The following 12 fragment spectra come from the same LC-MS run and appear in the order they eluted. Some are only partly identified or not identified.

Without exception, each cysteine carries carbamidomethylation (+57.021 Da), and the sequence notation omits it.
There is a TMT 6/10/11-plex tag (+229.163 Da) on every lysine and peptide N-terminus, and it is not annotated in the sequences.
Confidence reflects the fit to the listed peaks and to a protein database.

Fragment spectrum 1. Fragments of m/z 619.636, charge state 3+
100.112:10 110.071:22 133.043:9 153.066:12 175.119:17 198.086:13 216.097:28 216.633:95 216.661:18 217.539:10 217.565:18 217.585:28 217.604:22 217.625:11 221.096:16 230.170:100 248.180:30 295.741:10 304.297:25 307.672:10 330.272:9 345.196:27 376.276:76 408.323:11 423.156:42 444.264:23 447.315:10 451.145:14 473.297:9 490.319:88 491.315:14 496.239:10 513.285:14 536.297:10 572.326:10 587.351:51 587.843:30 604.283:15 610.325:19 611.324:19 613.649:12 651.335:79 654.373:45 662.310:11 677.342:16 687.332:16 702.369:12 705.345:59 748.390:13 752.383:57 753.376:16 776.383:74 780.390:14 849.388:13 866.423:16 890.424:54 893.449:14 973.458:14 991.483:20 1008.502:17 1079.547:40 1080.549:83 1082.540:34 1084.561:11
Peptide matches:
#1 VDCTANTNTCN(deam)K - fairly confident, 95%
Bond coverage: 8 of 11
Protein: Protein disulfide-isomerase A3 (Pdia3, P11598)
Position in protein: 83-94
Identified fragments: 133.043 (Imm-C(cam)); 230.170 (whole tag); 376.276 (y1); 444.264 (b2); 651.335 (y3); 687.332 (b4-H2O); 705.345 (b4); 748.390 (a5); 752.383 (y4); 776.383 (b5); 849.388 (y5-NH3); 866.423 (y5); 890.424 (b6); 973.458 (b7-H2O); 991.483 (b7)

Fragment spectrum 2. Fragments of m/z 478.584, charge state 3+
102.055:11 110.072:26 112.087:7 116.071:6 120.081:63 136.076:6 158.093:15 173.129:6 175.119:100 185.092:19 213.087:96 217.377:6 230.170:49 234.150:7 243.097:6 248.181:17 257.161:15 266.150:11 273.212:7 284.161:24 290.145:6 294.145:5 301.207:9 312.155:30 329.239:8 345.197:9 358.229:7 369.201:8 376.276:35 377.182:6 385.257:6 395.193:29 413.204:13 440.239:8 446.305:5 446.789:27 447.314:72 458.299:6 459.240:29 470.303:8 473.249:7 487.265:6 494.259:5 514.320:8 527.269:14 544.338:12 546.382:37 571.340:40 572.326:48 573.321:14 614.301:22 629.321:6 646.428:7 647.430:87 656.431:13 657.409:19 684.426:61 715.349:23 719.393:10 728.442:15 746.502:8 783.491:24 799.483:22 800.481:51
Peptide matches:
#1 N(deam)NLFTSSAGHR - fairly confident, 85%
#2 NN(deam)LFTSSAGHR - doubtful, 10%
Bond coverage: 9 of 10
Identified fragments under the best match: 110.072 (Imm-H); 112.087 (Imm-R-NH3); 120.081 (Imm-F); 158.093 (y1-NH3); 175.119 (y1); 230.170 (whole tag); 345.197 (b1); 369.201 (y3); 440.239 (y4); 459.240 (b2); 527.269 (y5); 572.326 (b3); 614.301 (y6); 715.349 (y7); 719.393 (b4)

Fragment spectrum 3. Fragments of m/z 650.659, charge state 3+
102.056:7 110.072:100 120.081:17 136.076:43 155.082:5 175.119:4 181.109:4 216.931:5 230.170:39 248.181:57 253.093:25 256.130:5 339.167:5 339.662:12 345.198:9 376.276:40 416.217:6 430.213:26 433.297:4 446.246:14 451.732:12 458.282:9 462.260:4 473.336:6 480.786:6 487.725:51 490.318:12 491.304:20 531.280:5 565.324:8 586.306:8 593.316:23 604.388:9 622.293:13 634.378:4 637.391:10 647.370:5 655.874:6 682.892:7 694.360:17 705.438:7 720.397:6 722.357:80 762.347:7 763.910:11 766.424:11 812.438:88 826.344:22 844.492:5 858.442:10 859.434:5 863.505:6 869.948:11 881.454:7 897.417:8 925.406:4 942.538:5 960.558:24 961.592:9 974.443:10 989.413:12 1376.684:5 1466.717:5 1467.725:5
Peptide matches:
#1 MTCM(ox)GYPGTTLDK as its M+1 isotope - confident, 99%
Bond coverage: 9 of 12
Identified fragments: 136.076 (Imm-Y); 230.170 (whole tag); 256.130 (int. PGT); 376.276 (y1); 462.260 (b2); 480.786 (y7(2+)); 491.304 (y2); 604.388 (y3); 622.293 (b3); 705.438 (y4); 762.347 (b5-CH4SO); 826.344 (b5); 863.505 (y6); 960.558 (y7); 989.413 (b6)

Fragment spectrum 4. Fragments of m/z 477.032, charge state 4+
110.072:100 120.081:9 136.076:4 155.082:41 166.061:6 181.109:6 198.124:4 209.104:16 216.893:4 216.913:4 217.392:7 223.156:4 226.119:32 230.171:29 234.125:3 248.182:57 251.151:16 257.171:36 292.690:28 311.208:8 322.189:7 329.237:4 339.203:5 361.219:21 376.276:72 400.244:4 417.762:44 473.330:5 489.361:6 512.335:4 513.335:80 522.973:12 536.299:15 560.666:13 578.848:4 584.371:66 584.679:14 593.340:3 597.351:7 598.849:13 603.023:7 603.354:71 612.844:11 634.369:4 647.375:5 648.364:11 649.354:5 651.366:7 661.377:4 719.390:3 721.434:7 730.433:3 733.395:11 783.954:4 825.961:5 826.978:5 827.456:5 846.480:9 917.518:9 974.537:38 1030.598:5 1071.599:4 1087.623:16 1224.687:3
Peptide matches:
#1 PGALSTLSDLHAHK - tentative, 60%
#2 other - tentative, 40%
Identified fragments: 110.072 (Imm-H); 181.109 (int. HA-CO); 209.104 (int. HA); 223.156 (int. LH-CO); 230.171 (whole tag); 251.151 (int. LH); 257.171 (y2(2+)); 292.690 (y3(2+)); 322.189 (int. LHA); 361.219 (y4(2+)); 376.276 (y1); 417.762 (y5(2+)); 513.335 (y2); 584.371 (y3); 661.377 (b11(2+)); 721.434 (y4); 1071.599 (b9)

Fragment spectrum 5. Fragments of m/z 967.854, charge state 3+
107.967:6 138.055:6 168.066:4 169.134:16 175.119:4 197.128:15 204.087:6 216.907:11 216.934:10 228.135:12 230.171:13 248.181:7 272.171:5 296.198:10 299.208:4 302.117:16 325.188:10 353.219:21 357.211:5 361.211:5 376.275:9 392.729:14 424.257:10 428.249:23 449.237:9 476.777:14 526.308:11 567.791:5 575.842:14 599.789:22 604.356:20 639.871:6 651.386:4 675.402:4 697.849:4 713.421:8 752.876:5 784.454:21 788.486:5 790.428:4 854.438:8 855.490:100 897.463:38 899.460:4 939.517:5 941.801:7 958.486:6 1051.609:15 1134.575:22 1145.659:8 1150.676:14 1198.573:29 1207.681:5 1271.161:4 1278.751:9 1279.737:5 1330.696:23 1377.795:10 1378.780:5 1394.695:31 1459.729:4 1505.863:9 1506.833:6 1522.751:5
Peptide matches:
#1 AVQGGAAAPVVGAVQPVP(ox)GMPPMTQAPR as its M+2 isotope - leaning, 65%
#2 AVQGGAAAPVVGAVQPVPGM(ox)PPMTQAPR as its M+2 isotope - doubtful, 25%
Protein: U1 small nuclear ribonucleoprotein A (Snrpa, A0A9K3Y6T2)
Position in protein: 124-151
Identified fragments under the best match: 169.134 (int. PV-CO); 175.119 (y1); 197.128 (int. PV); 228.135 (int. VQ); 230.171 (whole tag); 272.171 (y2); 296.198 (int. PVV); 302.117 (int. P(ox)GM); 325.188 (int. VQP); 353.219 (int. PVVG); 424.257 (int. VQPV); 449.237 (y8(2+)); 599.789 (y11(2+)); 697.849 (y13(2+)); 713.421 (b6); 752.876 (y14-H2O(2+)); 784.454 (b7); 855.490 (b8); 897.463 (y8); 1051.609 (b10); 1150.676 (b11); 1198.573 (y11); 1278.751 (b13); 1377.795 (b14); 1394.695 (y13); 1505.863 (b15); 1522.751 (y14)

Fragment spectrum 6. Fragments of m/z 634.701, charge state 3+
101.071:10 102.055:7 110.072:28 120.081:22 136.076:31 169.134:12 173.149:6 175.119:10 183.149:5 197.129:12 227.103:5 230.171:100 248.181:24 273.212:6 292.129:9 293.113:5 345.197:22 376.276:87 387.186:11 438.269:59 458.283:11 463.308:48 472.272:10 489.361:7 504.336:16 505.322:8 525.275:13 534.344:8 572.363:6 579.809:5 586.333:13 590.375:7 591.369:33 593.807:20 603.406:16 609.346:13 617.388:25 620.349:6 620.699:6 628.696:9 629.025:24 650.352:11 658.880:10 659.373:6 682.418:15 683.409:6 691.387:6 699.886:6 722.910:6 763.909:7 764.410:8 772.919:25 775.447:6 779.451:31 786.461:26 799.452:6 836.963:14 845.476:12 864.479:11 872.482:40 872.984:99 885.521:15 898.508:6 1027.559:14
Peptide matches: no peptide assigned

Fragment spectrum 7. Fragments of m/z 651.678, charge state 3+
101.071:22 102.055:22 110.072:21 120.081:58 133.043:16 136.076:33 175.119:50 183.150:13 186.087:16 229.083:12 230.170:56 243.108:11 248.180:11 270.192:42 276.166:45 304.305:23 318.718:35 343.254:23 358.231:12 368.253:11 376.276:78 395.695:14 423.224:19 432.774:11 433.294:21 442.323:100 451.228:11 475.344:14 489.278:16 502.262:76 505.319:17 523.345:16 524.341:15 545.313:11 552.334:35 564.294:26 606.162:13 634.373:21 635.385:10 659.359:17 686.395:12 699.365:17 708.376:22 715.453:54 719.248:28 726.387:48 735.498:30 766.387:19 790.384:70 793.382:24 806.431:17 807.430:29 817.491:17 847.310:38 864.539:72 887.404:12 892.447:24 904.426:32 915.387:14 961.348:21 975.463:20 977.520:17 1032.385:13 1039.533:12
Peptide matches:
#1 VVEEAPSIFLDPETR and a sodium ion in place of a proton (+21.982 Da), position not fixed by the fragments - doubtful, 30%
#2 other - leaning, 70%
Identified fragments: 102.055 (Imm-E); 120.081 (Imm-F); 175.119 (y1); 230.170 (whole tag); 276.166 (y2); 502.262 (y4); 708.376 (b4)

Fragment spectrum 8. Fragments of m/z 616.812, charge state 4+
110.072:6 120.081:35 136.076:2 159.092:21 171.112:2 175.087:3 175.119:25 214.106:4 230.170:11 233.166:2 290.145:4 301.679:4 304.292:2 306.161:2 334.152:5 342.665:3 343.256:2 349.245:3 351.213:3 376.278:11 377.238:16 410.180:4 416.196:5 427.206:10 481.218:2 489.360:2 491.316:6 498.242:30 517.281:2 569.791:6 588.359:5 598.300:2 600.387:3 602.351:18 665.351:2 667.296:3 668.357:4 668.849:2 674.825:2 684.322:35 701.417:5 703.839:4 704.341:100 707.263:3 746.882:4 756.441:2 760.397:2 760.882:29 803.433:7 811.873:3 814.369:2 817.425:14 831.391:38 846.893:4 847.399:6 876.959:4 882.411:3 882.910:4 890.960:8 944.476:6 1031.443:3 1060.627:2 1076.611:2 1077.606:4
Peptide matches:
#1 FPQVAATGDGPDIIFWAHDR plus a sodium ion in place of a proton (+21.982 Da), site not determined - fairly confident, 90%
Protein: Maltose/maltodextrin-binding periplasmic protein (malE, P0AEX9)
Position in protein: 73-92
Identified fragments: 110.072 (Imm-H); 120.081 (Imm-F); 159.092 (Imm-W); 171.112 (int. VA); 175.119 (y1); 214.106 (y3(2+)); 230.170 (whole tag); 290.145 (y2); 334.152 (y5-NH3(2+)); 342.665 (y5(2+)); 349.245 (a1); 377.238 (b1); 410.180 (y3-NH3); 416.196 (y6(2+)); 427.206 (y3); 481.218 (y4-NH3); 498.242 (y4); 602.351 (b3); 667.296 (y5-NH3); 674.825 (y11(2+)); 684.322 (y5); 701.417 (b4); 814.369 (y6-NH3); 831.391 (y6); 846.893 (y15(2+)); 847.399 (y15(2+) 13C); 882.411 (y16(2+)); 882.910 (y16(2+) 13C); 944.476 (y7)

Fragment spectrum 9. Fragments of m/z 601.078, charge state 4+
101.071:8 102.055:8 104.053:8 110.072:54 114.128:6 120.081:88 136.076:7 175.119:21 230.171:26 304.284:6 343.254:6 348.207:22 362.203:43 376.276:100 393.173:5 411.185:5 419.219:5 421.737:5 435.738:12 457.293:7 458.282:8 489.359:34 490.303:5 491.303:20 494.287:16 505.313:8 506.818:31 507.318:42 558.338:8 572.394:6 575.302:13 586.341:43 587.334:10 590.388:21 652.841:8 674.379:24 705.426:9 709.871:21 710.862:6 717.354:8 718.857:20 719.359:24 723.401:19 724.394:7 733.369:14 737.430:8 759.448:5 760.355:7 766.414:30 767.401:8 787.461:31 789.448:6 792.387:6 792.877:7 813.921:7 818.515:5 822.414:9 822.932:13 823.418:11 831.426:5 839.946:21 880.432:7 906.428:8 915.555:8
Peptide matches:
#1 LNEHFLNTTDFLDTIK + a sodium ion in place of a proton (+21.982 Da) (site open) - fairly confident, 90%
Identified fragments: 102.055 (Imm-E); 110.072 (Imm-H); 120.081 (Imm-F); 230.171 (whole tag); 343.254 (b1); 362.203 (b4(2+)); 376.276 (y1); 435.738 (b5(2+)); 457.293 (b2); 489.359 (y2); 572.394 (y3-H2O); 586.341 (b3); 709.871 (y10(2+)); 718.857 (b10(2+)); 719.359 (b10(2+) 13C); 723.401 (b4); 766.414 (y11(2+)); 792.387 (b11(2+)); 818.515 (y5); 831.426 (y12-NH3(2+)); 839.946 (y12(2+))

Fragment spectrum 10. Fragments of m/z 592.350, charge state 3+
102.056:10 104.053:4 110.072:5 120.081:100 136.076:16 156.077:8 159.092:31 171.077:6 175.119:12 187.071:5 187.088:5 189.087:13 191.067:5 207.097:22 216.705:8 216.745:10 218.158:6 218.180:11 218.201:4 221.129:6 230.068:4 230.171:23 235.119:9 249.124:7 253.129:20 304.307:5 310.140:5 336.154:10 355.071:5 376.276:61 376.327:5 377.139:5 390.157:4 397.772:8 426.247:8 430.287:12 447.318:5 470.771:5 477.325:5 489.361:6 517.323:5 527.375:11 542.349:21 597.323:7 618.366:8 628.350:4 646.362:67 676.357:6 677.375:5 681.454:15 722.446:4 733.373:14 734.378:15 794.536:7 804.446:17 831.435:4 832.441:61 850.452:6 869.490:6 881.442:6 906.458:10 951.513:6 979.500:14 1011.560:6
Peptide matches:
#1 QALPTEAAILTLAPH - tentative, 50%
#2 other - tentative, 50%
Identified fragments: 102.056 (Imm-E); 110.072 (Imm-H); 156.077 (y1); 230.171 (whole tag); 235.119 (y2-H2O); 253.129 (y2); 542.349 (b3); 722.446 (b5-H2O); 869.490 (b6); 1011.560 (b8)

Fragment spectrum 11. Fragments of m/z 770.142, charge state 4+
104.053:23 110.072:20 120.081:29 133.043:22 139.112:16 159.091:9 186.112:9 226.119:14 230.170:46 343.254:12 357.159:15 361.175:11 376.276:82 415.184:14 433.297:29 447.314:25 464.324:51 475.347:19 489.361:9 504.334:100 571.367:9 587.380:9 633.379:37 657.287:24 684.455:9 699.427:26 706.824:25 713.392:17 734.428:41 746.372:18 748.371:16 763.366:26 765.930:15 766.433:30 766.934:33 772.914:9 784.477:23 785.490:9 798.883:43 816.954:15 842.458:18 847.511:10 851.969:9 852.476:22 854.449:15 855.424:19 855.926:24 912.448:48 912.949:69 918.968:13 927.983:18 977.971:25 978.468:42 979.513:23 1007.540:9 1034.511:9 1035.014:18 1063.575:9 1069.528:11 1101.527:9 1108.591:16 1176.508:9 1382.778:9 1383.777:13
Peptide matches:
#1 VEEEDDTEHVLALNMLCLTEGAK as its M+3 isotope - fairly confident, 85%
#2 VEEEDDTEHVLALN(deam)MLCLTEGAK as its M+2 isotope - doubtful, 15%
Bond coverage: 15 of 22
Protein: Nucleoplasmin-3 (Npm3, D3ZYK9)
Position in protein: 54-76
Identified fragments under the best match: 104.053 (Imm-M); 110.072 (Imm-H); 133.043 (Imm-C(cam)); 230.170 (whole tag); 376.276 (y1); 447.314 (y2); 504.334 (y3); 633.379 (y4); 657.287 (b9(2+)); 706.824 (b10(2+)); 734.428 (y5); 763.366 (b11(2+)); 798.883 (b12(2+)); 847.511 (y6); 855.424 (b13(2+)); 855.926 (b13(2+) 13C); 912.448 (b14(2+)); 912.949 (b14(2+) 13C); 977.971 (b15(2+)); 978.468 (b15(2+) 13C); 1007.540 (y7); 1034.511 (b16(2+)); 1035.014 (b16(2+) 13C); 1176.508 (b8)

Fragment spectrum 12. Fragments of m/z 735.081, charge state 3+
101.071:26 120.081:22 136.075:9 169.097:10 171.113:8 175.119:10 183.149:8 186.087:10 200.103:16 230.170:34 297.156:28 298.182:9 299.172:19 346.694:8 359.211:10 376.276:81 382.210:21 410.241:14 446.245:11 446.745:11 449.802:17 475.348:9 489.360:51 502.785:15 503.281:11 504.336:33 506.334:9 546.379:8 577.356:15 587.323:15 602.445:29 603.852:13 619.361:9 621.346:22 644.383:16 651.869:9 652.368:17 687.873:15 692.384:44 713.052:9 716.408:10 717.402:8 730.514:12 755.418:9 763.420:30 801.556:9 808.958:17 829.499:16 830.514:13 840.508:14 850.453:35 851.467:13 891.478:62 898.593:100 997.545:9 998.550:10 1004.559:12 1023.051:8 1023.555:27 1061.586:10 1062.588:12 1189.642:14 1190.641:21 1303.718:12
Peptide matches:
#1 EVEPALELLEPIDQK with a sodium ion in place of a proton (+21.982 Da); the site is not settled - fairly confident, 90%
Protein: Rab GDP dissociation inhibitor alpha (Gdi1, P50398)
Position in protein: 365-379
Identified fragments: 101.071 (Imm-Q); 230.170 (whole tag); 359.211 (b1); 376.276 (y1); 504.336 (y2); 587.323 (b3); 603.852 (y8(2+)); 619.361 (y3); 716.408 (y10-NH3(2+)); 755.418 (b5); 808.958 (y12(2+)); 829.499 (y5); 997.545 (b7); 998.550 (b7 13C)

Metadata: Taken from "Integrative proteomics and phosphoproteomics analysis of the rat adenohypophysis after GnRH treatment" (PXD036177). Biological source: Rattus norvegicus. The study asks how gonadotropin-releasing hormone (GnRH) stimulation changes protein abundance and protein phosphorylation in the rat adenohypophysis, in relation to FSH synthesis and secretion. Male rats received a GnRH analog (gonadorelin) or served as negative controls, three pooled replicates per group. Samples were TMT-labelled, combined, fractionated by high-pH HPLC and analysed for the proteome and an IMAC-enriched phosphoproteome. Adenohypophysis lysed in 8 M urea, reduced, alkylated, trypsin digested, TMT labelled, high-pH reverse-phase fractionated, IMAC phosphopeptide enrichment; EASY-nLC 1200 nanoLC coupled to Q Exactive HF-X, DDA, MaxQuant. Proteins were subjected to digestion with trypsin. For these spectra the fragmentation method was HCD.